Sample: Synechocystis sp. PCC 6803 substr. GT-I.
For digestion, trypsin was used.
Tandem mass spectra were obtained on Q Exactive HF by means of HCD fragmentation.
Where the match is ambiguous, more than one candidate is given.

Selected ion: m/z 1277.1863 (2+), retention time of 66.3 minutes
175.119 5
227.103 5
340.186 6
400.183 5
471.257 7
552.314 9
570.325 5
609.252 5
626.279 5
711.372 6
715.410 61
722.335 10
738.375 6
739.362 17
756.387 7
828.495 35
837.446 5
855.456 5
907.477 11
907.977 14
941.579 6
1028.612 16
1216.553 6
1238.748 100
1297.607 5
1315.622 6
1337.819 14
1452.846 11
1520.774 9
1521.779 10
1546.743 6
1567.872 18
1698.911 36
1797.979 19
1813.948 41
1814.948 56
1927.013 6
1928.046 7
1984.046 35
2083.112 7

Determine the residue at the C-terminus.
Arginine, R.

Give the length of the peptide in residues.
Number of residues: 24.

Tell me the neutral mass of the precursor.
The calculation (m/z − 1.00728) × 2 returns 2552.358 Da.

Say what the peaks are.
{"y1": 175.119, "y6": 715.410, "y7": 828.495, "y8": 941.579, "y9": 1028.612, "y11": 1238.748, "y12": 1337.819, "y13": 1452.846, "y14": 1567.872, "y15": 1698.911, "y16": 1797.979, "y17": 1927.013, "y18": 1984.046, "y19": 2083.112, "b5": 471.257, "b6": 570.325, "b8": 756.387, "b9": 855.456, "b12": 1216.553, "b13": 1315.622, "b6-H2O": 552.314, "b8-H2O": 738.375, "b8-NH3": 739.362, "b9-H2O": 837.446, "b13-H2O": 1297.607}

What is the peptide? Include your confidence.
ALGQTVGEVMN[Deamidated]DVPISILPTQTLR
Match probability: 99%

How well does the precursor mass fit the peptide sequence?
Using the theoretical m/z of 1277.1833, one obtains an error of +2.4 ppm.

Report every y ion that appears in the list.
y1, y6, y7, y8, y9, y11, y12, y13, y14, y15, y16, y17, y18 and y19.

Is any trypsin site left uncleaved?
The peptide contains none.